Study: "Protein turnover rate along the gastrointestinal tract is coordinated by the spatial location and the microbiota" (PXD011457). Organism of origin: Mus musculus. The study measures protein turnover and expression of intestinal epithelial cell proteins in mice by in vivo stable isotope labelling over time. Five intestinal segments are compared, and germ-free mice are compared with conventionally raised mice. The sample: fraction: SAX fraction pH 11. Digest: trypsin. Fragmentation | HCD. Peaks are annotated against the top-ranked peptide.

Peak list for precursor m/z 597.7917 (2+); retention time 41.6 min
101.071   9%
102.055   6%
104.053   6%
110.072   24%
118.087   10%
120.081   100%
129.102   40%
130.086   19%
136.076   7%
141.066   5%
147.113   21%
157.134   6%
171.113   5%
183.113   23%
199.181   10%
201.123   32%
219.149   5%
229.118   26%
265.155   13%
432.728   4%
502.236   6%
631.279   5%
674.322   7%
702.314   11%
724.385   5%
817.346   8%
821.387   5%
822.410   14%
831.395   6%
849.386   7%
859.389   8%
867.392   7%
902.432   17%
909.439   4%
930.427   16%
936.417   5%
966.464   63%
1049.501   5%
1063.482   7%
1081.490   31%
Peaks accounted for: 102.055 Imm-E, 118.087 y1, 120.081 Imm-F, 201.123 a2, 229.118 b2, 265.155 y2, 822.410 y7, 831.395 a8, 859.389 b8, 902.432 a9, 909.439 y8, 930.427 b9, 966.464 y9, 1063.482 y10-H2O, 1081.490 y10
Sequence: IN(deam)GSSNREAFV (99%)
Mods: deamidation on N2
Calculated mass: 1193.5677 Da
Precursor mass error: +1.0 ppm
Cleavages seen: 7 of 10
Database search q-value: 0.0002
Observed mass: 1193.569 Da
Residues the ladder does not order: S5-E8